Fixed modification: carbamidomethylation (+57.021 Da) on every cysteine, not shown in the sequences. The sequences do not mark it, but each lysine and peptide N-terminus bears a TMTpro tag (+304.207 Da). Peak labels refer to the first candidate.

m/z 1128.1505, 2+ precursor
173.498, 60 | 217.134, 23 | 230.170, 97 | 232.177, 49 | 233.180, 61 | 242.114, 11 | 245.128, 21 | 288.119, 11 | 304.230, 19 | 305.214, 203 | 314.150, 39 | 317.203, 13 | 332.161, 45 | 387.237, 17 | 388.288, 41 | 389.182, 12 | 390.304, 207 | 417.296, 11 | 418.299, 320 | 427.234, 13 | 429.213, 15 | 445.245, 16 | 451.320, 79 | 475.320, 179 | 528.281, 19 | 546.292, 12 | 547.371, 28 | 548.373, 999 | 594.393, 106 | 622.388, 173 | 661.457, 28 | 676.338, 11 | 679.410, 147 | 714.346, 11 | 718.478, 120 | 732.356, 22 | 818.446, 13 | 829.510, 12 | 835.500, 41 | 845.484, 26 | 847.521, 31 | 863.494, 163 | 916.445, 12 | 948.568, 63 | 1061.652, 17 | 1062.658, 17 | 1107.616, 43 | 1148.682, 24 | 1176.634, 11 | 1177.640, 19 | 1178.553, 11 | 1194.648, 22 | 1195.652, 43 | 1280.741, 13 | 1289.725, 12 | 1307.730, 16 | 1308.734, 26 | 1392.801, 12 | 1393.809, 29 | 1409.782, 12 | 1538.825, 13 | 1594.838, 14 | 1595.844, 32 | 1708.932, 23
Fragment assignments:
451.320 y1 +K
548.373 y2 +P
661.457 y3 +L
718.478 y4 +G
847.521 y5 +E
948.568 y6 +T
1061.652 y7 +L
1148.682 y8 +S
1392.801 y10 +PF
418.299 b1 +I
475.320 b2 +G
622.388 b3 +F
679.410 b4 +G
863.494 b6 +PS
1107.616 b8 +PF
1194.648 b9 +S
1307.730 b10 +L
1594.838 b13 +TEG
829.510 y5-H2O
845.484 b6-H2O
1176.634 b9-H2O
1289.725 b10-H2O
390.304 a1
594.393 a3
835.500 a6
217.134 internal PF-CO
242.114 internal GPS
245.128 internal PF
288.119 internal TEG
314.150 internal SPF-H2O
332.161 internal SPF
389.182 internal FGPS
429.213 internal PSPF
445.245 internal PFSL
546.292 internal PFSLT
305.214 cleaved tag
1062.658 y7 iso1
1308.734 b10 iso1
Putative peptide: IGFGPSPFSLTEGLPK
Confidence in the match: 99%
PTMs: only the fixed ones
Chemical formula: C94[13C]14H169N19[15N]4O28
Precursor mass error: +0.3 ppm
Bond coverage: 13 of 15
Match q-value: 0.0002
Protein: Neurofilament heavy polypeptide (Nefh, P16884)
Protein positions: 409-424
Taxon: Rattus norvegicus
Stretches of unproven order: P5-S6, P7-F8

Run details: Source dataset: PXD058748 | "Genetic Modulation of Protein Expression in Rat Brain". The sample originates from Rattus norvegicus. The enzyme used for digestion was trypsin. MS/MS on Orbitrap Fusion, fragmentation by HCD.